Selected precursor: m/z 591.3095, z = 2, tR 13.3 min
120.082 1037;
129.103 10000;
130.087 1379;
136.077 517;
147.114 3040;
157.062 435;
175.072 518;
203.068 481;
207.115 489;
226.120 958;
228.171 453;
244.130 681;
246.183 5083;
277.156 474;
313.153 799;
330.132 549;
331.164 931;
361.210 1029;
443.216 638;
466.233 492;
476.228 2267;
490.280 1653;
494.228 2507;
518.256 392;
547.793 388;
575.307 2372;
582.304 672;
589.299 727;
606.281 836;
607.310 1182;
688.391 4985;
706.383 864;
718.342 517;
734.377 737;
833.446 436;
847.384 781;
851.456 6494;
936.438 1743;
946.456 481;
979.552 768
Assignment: SDKYLVDDVK (0.99)
Modifications: none
Formula: C52H84N12O19
Calculated monoisotopic mass: 1180.5976 Da
Error: +5.8 ppm
Backbone bonds with an ion: 9 of 9
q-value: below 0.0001
Neutral mass: 1180.604 Da
Residues whose order the peaks leave open: none
Peak assignments: y1 at 147.114, y2 at 246.183, y3 at 361.210, y5 at 575.307, y6 at 688.391, y7 at 851.456, y8 at 979.552, y8(2+) at 490.280, y9(2+) at 547.793, b2 at 203.068, b3 at 331.164, b4 at 494.228, b5 at 607.310, b6 at 706.383, b8 at 936.438, b9(2+) at 518.256, y1-H2O at 129.103, y1-NH3 at 130.087, y2-H2O at 228.171, y7-H2O at 833.446, b3-H2O at 313.153, b5-H2O at 589.299, a2 at 175.072, a4 at 466.233, p-H2O(2+) at 582.304, internal DK at 244.130, internal YL at 277.156, internal VDD at 330.132, internal LVDD at 443.216, immonium Y at 136.077

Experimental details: Species of origin: Acididesulfobacillus acetoxydans. Experimental condition: strain: DSM 29876; material: cells; medium: anoxic basal medium with glycerol and yeast extract; time: mid-exponential phase; treatment: nitrate as electron acceptor (20 mM nitrate). The protease here was trypsin. The instrument was Orbitrap Exploris 480, and the fragmentation method was HCD.